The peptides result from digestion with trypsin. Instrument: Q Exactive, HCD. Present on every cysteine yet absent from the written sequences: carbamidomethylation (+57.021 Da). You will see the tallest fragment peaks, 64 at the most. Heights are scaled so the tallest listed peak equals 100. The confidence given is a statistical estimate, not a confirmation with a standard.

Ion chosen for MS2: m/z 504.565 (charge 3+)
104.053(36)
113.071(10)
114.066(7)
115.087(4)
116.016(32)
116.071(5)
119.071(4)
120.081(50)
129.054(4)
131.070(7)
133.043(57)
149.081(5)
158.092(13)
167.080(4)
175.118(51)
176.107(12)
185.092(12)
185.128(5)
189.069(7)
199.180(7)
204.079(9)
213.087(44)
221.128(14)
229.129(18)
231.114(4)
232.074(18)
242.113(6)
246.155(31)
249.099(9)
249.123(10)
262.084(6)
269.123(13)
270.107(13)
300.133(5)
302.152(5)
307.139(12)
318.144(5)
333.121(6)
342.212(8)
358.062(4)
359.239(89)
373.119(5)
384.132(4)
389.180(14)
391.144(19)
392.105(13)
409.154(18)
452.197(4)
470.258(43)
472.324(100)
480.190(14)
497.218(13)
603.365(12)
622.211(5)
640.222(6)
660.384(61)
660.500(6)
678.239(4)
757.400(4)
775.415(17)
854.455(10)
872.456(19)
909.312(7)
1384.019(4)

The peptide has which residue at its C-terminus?
R, arginine.

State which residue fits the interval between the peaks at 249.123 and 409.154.
The residue mass of cysteine (C) with carbamidomethylation is 160.031, which matches the gap of 160.031.

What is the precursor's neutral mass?
The value is 1510.673 Da, the product of (m/z − 1.00728) and 3.

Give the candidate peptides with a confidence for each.
FTCACPDGMLLAR (0.99)

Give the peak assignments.
175.12 is y1, 246.16 is y2, 359.24 is y3, 472.32 is y4, 603.37 is y5, 660.38 is y6, 775.42 is y7, 872.46 is y8, 249.12 is b2, 409.15 is b3, 480.19 is b4, 640.22 is b5, 909.31 is b8, 158.09 is y1-NH3, 229.13 is y2-NH3, 342.21 is y3-NH3, 757.40 is y7-H2O, 854.46 is y8-H2O, 231.11 is b2-H2O, 391.14 is b3-H2O, 622.21 is b5-H2O, 221.13 is a2, 452.20 is a4, 185.09 is int(PD-CO), 185.13 is int(LA), 189.07 is int(GM), 204.08 is int(CA-CO), 213.09 is int(PD), 232.07 is int(CA), 262.08 is int(TC), 270.11 is int(PDG), 302.15 is int(GML), 333.12 is int(TCA), 373.12 is int(CPD), 392.11 is int(CAC), 104.05 is imm(M), 120.08 is imm(F), 133.04 is imm(C(cam))